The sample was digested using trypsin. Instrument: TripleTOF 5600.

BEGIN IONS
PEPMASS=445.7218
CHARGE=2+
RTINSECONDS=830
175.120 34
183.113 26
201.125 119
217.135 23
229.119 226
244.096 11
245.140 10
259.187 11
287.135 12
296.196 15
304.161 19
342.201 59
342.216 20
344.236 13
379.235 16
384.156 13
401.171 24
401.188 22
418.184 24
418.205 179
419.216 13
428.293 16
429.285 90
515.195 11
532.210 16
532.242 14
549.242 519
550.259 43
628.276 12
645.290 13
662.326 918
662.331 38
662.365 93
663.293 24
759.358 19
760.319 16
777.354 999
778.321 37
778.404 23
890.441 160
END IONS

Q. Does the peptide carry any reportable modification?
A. None.

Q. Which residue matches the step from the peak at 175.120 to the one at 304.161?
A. The gap equals 129.041 and corresponds to glutamate (E), which has a residue mass of 129.043.

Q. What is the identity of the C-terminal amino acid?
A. R = arginine.

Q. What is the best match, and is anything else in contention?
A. IDIMNER
Assignment confidence: 99%

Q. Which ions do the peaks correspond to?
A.
y1	175.120
a2	201.125
b2	229.119
y2-NH3	287.135
y2	304.161
b3	342.201
y3-NH3	401.171
y3	418.205
y4-NH3	532.210
y4	549.242
y5	662.331
y6-NH3	760.319
y6	777.354
parent	890.441

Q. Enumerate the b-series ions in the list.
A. b2 and b3.

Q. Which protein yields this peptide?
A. Hemocyanin subunit L2 (C7M84_018733, A0A423SGU8), residues 634 to 640; it is shared, with other genes numbering 21.

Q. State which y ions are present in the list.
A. y1, y2, y3, y4, y5 and y6.

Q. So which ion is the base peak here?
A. The ion y6 accounts for m/z 777.354: the last 6 residues (DIMNER), charge 1+.